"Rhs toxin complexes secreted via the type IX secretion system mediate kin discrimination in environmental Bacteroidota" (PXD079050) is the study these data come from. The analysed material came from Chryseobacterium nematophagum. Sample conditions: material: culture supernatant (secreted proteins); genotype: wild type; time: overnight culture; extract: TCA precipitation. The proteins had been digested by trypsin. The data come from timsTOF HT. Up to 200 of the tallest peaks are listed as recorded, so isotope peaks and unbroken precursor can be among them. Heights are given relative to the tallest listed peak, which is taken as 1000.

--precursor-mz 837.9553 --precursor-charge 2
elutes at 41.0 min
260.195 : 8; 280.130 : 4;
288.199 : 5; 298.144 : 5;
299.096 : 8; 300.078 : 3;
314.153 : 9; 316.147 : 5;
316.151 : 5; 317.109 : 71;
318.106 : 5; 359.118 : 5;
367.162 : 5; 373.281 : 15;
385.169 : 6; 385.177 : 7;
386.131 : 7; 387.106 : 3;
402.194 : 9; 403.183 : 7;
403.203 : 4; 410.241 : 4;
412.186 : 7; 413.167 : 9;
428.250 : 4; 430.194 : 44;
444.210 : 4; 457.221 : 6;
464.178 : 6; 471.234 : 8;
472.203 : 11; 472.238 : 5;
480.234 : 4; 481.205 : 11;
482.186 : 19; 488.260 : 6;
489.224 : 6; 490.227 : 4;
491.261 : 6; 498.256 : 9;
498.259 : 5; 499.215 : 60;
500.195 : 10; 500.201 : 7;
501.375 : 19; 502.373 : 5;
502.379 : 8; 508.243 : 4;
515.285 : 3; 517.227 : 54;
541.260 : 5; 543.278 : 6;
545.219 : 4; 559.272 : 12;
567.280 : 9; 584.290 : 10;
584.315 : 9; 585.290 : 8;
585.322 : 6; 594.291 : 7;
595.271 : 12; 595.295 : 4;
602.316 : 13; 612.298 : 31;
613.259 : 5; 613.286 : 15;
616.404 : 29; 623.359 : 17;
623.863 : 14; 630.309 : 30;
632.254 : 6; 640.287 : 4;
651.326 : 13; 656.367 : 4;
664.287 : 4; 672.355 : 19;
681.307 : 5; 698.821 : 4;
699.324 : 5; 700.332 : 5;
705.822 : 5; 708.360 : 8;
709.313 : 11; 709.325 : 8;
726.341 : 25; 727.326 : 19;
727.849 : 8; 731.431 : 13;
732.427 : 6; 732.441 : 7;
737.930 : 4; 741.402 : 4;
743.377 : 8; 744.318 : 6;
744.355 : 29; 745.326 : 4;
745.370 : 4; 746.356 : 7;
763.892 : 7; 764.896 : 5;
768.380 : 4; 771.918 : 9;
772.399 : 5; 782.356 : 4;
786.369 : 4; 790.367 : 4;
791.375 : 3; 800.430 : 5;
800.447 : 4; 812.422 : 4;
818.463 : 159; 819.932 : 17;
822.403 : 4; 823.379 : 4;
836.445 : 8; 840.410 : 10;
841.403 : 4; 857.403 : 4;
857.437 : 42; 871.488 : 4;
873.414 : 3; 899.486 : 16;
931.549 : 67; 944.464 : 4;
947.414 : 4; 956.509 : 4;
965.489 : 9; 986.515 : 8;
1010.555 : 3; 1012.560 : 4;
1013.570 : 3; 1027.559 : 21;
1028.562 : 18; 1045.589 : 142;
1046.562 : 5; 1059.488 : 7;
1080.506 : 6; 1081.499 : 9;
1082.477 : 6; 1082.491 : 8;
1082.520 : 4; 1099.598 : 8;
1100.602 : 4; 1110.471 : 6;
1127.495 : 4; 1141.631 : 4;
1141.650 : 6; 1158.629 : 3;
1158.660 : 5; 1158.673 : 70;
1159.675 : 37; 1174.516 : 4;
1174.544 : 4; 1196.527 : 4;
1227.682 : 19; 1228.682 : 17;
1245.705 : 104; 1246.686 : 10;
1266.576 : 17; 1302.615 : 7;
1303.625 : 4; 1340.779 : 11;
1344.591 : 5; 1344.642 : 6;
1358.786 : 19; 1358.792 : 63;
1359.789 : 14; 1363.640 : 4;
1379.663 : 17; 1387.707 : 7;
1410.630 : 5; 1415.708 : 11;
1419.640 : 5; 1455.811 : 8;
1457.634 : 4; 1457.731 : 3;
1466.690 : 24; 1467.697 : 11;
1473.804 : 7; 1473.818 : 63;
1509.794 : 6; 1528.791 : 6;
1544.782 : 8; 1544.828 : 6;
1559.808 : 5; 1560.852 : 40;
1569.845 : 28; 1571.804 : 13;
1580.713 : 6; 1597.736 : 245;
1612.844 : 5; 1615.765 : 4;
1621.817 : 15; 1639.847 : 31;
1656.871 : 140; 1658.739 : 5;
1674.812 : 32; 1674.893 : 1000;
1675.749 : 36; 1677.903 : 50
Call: NSDLSLNISDDKLLK
Assignment confidence: secure
Mods: none; Theoretical neutral mass: 1673.8836 Da; Precursor error: +7.4 ppm; Matched intensity: 62%; Bond coverage: 14 of 14; Protein: Glutamate--tRNA ligase (gltX, A0A3M7L6E8); Residues: 438-452; Taxon: Chryseobacterium nematophagum; Precursor neutral mass: 1673.896 Da; Order taken from the database: none
Fragment matches: 260.195 = y2; 299.096 = b3-H2O; 316.151 = internal-SDL; 317.109 = b3; 373.281 = y3; 403.183 = internal-SDLS; 412.186 = b4-H2O; 413.167 = b4-NH3; 428.250 = internal-LSLN; 430.194 = b4; 472.238 = internal-DDKL; 499.215 = b5-H2O; 500.195 = b5-NH3; 501.375 = y4; 502.379 = y4 iso1; 517.227 = b5; 602.316 = a6; 612.298 = b6-H2O; 613.286 = b6-NH3; 616.404 = y5; 623.359 = y11^2; 623.863 = y11^2 iso1; 630.309 = b6; 708.360 = b13^2; 726.341 = b7-H2O; 727.326 = b7-NH3; 731.431 = y6; 732.427 = y6 iso1; 744.355 = b7; 771.918 = y14-H2O^2; 800.447 = y7-H2O; 818.463 = y7; 840.410 = b8-NH3; 857.437 = b8; 931.549 = y8; 944.464 = b9; 1045.589 = y9; 1059.488 = b10; 1141.650 = y10-NH3; 1158.673 = y10; 1159.675 = y10 iso1; 1174.516 = b11; 1245.705 = y11; 1302.615 = b12; 1303.625 = b12 iso1; 1340.779 = y12-H2O; 1358.792 = y12; 1359.789 = y12 iso1; 1387.707 = a13; 1415.708 = b13; 1455.811 = y13-H2O; 1473.818 = y13; 1528.791 = b14; 1560.852 = y14; 1674.893 = precursor